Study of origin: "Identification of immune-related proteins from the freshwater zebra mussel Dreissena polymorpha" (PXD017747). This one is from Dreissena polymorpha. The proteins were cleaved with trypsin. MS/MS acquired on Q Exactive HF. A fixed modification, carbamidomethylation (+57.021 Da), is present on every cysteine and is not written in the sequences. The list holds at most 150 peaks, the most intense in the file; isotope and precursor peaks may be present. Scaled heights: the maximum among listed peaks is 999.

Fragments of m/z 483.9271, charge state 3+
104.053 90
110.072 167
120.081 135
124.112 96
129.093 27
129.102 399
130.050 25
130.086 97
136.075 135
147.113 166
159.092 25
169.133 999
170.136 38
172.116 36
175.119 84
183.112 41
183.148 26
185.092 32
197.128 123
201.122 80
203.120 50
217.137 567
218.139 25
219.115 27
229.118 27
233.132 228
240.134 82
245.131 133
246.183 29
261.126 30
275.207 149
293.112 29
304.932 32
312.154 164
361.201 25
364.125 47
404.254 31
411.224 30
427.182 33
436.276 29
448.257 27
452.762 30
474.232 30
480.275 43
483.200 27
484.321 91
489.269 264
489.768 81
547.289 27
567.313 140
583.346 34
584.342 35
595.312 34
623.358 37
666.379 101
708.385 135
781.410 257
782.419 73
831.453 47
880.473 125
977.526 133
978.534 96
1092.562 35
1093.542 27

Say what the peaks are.
* 217.137 = a2
* 129.102 = y1-H2O
* 489.269 = y8 2+
* 781.410 = y6
* 147.113 = y1
* 312.154 = internal DPV
* 275.207 = y2
* 567.313 = y4
* 136.075 = imm Y
* 245.131 = b2
* 977.526 = y8
* 880.473 = y7
* 666.379 = y5
* 130.086 = y1-NH3
* 978.534 = y8 isotope
* 104.053 = imm M
* 489.768 = y8 2+ isotope
* 782.419 = y6 isotope
* 1092.562 = y9
* 427.182 = internal DPVD
* 404.254 = y3
* 411.224 = internal PVDV
* 218.139 = a2 isotope

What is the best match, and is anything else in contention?
  LMLDPVDVYEKK | almost certain

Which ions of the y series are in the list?
y1, y2, y3, y4, y5, y6, y7, y8 and y9.

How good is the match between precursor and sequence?
theoretical_mz=483.9268; error=+0.7 ppm.

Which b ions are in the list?
b2.

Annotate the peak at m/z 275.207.
m/z 275.207, ion y2, the last 2 residues (KK), charge 1+.